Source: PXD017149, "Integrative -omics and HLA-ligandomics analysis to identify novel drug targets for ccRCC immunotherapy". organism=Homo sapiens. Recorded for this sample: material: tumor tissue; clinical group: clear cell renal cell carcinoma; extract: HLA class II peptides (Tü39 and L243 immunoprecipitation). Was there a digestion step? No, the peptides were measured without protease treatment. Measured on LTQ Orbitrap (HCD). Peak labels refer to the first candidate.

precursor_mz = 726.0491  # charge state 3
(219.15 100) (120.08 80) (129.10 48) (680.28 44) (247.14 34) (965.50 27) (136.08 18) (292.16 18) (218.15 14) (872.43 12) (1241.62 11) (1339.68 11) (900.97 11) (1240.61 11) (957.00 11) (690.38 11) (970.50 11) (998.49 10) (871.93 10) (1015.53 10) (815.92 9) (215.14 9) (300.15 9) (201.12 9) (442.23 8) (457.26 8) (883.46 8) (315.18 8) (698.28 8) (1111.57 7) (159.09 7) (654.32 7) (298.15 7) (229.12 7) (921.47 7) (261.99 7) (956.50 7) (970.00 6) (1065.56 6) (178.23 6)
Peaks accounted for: 120.08 [F immonium], 136.08 [Y immonium], 159.09 [W immonium], 201.12 [y2-17], 218.15 [y2], 219.15 [a2], 229.12 [int(VE)], 247.14 [b2], 292.16 [int(YK)], 300.15 [int(EGI)], 315.18 [int(WK)], 442.23 [y7(2+)], 654.32 [y5], 815.92 [y13(2+)], 883.46 [y7], 900.97 [y15(2+)], 956.50 [y16-18(2+)], 957.00 [y16-18(2+) isotope], 965.50 [y16(2+)], 998.49 [y8], 1065.56 [b9], 1111.57 [y9], 1240.61 [y10], 1241.62 [y10 isotope], 1339.68 [y11]
First choice: FVEGIYKVEIDTKSYWKA
Estimated probability: 99%
Alternative assignments: none
Modifications: none; Molecular formula: C104H154N22O29; Share of listed intensity explained: 69%; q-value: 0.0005; From protein: Transthyretin (TTR, P02766); Residues: 84-101; Protein's organism: Homo sapiens; Precursor neutral mass: 2175.125 Da; Residues whose order the peaks leave open: F1-V2, G4-I5, Y6-K7, T12-K13, S14-W16, K17-A18